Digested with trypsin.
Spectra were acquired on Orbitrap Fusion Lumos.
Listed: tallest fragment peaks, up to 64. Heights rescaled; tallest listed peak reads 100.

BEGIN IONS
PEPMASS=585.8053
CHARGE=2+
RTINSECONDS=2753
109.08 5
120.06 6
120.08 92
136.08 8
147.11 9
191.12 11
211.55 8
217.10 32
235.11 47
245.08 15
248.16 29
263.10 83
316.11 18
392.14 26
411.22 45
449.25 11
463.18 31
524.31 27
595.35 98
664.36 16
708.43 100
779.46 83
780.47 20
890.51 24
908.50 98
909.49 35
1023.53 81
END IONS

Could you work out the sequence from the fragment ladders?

Precursor m/z 585.8053, charge 2+, neutral mass 1169.596 Da.

y ladder from the C-terminus, baseline water + proton = 19.018:
y1 147.11: +128.09 = K
y2 248.16: +101.05 = T
y3 411.22: +163.06 = Y
y4 524.31: +113.09 = L/I
y5 595.35: +71.04 = A
y6 708.43: +113.08 = L/I
y7 779.46: +71.03 = A
y8 908.50: +129.04 = E
y9 1023.53: +115.03 = D
Between the last y ion and the whole peptide (MH+): 147.07 = F

In the b series, reading runs from the N-terminus and begins at a proton (1.007):
b2 263.10: +262.09 = perhaps D + F, or M + M (order unknown)
b3 392.14: +129.04 = E
b4 463.18: +71.04 = A

So the match is FDEAIALYTK, and its mass works out to 1169.597 Da. The ladders do not distinguish L from I.

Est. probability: 0.99
Peak identities:
mz,ion
147.11,y1
248.16,y2
411.22,y3
524.31,y4
595.35,y5
708.43,y6
779.46,y7
908.50,y8
1023.53,y9
263.10,b2
392.14,b3
463.18,b4
235.11,a2
245.08,int DE
316.11,int DEA
120.08,Imm-F
136.08,Imm-Y